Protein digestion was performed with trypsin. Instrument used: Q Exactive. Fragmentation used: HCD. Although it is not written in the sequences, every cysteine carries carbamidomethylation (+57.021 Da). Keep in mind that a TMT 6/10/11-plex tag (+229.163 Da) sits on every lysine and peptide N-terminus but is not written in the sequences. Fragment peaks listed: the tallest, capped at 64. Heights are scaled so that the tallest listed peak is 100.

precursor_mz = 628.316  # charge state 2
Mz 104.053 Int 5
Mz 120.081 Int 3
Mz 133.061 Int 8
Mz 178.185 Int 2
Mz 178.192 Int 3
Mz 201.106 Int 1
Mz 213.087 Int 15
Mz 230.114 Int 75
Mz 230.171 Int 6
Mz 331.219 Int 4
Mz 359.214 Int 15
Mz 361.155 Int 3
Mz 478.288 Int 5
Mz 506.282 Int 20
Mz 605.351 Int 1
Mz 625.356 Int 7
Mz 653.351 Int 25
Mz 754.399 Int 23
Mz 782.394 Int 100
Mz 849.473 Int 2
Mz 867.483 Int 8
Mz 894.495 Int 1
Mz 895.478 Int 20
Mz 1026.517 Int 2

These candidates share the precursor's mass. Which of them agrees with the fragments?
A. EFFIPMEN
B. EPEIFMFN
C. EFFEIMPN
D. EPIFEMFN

Option C, EFFEIMPN. Matches (b and y ions) = 4 for A, 2 for B, 9 for C and 2 for D.

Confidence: secure
Interpreted peaks: 782.39: b4, 230.11: y2, 653.35: b3, 754.40: a4, 506.28: b2, 895.48: b5, 359.21: b1, 213.09: y2-NH3, 867.48: a5, 133.06: y1, 625.36: a3, 230.17: intact tag, 478.29: a2, 104.05: Imm-M, 331.22: a1, 361.16: y3, 120.08: Imm-F, 1026.52: b6